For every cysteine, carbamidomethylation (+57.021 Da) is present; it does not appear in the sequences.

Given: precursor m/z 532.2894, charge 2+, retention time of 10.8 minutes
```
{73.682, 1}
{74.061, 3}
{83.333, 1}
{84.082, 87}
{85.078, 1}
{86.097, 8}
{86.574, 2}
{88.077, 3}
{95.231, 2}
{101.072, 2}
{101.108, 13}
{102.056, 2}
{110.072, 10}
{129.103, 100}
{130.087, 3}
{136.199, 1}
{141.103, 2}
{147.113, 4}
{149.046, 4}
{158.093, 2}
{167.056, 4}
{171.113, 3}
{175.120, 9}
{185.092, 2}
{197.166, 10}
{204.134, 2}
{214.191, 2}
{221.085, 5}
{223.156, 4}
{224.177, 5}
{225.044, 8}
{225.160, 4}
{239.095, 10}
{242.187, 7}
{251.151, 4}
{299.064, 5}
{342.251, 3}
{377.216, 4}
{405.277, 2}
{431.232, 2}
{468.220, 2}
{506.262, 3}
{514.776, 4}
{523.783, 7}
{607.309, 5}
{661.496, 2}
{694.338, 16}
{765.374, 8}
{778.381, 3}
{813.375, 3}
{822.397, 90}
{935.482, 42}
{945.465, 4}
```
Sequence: KLGASTETTR (high)
PTMs: none | Formula: C43H78N14O17 | Matched intensity: 60% | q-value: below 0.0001 | From protein: DNA replication complex GINS protein PSF2 (PSF2, Q4IC11)
Fragment annotation: 175.120 [y1] | 377.216 [y3] | 506.262 [y4] | 607.309 [y5] | 694.338 [y6] | 765.374 [y7] | 822.397 [y8] | 935.482 [y9] | 242.187 [b2] | 158.093 [y1-NH3] | 224.177 [b2-H2O] | 225.160 [b2-NH3] | 101.108 [a1] | 214.191 [a2] | 523.783 [precursor-NH3^2] | 171.113 [internal LG] | 74.061 [imm(T)] | 84.082 [imm(K-NH3)] | 86.097 [imm(L/I)] | 102.056 [imm(E)]

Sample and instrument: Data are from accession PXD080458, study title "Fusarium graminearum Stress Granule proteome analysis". The material is from Fusarium graminearum. The protein sample was treated with trypsin for digestion. MS instrument: Q Exactive.